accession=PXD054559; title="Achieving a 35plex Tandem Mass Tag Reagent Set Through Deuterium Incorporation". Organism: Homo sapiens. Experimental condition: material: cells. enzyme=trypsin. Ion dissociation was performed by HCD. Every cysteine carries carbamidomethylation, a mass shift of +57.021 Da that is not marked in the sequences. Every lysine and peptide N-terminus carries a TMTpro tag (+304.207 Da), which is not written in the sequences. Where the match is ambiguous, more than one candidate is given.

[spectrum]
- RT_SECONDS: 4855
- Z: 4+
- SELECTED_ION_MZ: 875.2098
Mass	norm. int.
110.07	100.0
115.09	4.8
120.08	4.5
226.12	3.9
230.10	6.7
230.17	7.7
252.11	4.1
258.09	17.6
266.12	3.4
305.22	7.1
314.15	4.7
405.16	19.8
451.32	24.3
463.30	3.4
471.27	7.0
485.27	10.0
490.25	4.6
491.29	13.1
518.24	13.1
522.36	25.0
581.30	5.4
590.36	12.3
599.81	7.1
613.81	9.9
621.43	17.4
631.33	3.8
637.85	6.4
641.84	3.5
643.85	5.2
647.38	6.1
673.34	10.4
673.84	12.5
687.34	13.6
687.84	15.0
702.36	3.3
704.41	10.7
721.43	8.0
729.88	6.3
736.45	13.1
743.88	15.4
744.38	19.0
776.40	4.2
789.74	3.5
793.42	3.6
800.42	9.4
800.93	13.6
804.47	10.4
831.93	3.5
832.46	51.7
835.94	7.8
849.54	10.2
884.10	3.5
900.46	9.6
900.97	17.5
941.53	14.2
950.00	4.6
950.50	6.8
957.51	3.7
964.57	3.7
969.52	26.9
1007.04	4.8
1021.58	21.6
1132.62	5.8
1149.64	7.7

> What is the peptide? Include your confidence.
WVGGQHPCFIIAEIGQNHQGDLDVAK
Confidence: 0.99

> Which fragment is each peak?
  110.07 imm(H)
  120.08 imm(F)
  230.10 internal PC-CO
  252.11 internal NH
  258.09 internal PC
  266.12 internal QH
  305.22 whole tag
  405.16 internal PCF
  451.32 y1
  463.30 a1
  485.27 b6^2
  491.29 b1
  518.24 internal PCFI
  522.36 y2
  590.36 b2
  613.81 b8^2
  621.43 y3
  631.33 internal PCFII
  643.85 y9^2
  647.38 b3
  687.34 b9^2
  687.84 b9^2 isotope
  702.36 internal PCFIIA
  704.41 b4
  736.45 y4
  743.88 b10^2
  744.38 b10^2 isotope
  793.42 y12^2
  800.42 b11^2
  800.93 b11^2 isotope
  804.47 a5
  832.46 b5
  835.94 b12^2
  849.54 y5
  900.46 b13^2
  900.97 b13^2 isotope
  941.53 a6
  950.00 y15^2
  950.50 y15^2 isotope
  964.57 y6
  969.52 b6
  1021.58 y7
  1132.62 y8-NH3
  1149.64 y8